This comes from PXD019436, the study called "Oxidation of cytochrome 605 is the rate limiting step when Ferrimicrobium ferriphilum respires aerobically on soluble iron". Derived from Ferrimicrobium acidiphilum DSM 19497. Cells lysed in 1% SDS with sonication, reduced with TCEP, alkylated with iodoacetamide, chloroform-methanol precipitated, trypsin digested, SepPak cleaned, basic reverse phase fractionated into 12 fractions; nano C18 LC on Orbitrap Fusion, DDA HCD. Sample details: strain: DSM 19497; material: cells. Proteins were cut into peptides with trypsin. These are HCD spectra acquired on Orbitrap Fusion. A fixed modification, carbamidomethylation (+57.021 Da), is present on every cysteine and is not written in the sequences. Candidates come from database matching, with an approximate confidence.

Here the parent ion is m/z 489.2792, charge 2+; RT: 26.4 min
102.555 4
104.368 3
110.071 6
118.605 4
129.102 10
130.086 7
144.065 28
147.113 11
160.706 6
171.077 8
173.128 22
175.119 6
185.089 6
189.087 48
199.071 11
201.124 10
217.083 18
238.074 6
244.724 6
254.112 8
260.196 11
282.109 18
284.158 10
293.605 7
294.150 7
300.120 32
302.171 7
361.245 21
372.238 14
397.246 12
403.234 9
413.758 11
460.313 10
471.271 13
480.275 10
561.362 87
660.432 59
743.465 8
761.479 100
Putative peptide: DTTVTVTLK
Certainty: 99%
Alternatives: none close
Modifications: none
Molecular formula: C42H76N10O16
Calculated mass: 976.5441 Da
Error: -0.2 ppm
Bond coverage: 7 of 8
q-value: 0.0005
Observed mass: 976.544 Da
Fragment annotation: y_1 at 147.113 | y_2 at 260.196 | y_3 at 361.245 | y_4 at 460.313 | y_5 at 561.362 | y_6 at 660.432 | y_7 at 761.479 | b_2 at 217.083 | y_1-18 at 129.102 | y_1-17 at 130.086 | y_7-18 at 743.465 | y_7-18^2 at 372.238 | b_2-18 at 199.071 | b_3-18 at 300.120 | a_2 at 189.087 | prec-18^2 at 480.275 | int. TV-28 at 173.128 | int. TV at 201.124 | int. TTV at 302.171